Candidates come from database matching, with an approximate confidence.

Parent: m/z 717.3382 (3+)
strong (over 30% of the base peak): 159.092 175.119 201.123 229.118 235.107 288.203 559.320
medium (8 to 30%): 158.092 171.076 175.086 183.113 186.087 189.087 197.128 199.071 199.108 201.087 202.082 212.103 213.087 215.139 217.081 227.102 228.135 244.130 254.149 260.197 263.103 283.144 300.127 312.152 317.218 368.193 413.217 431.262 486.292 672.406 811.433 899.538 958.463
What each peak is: no assignments
Assignment: unknown
Measured neutral mass: 2148.993 Da

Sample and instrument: Digestion: trypsin. Ion dissociation was performed by HCD.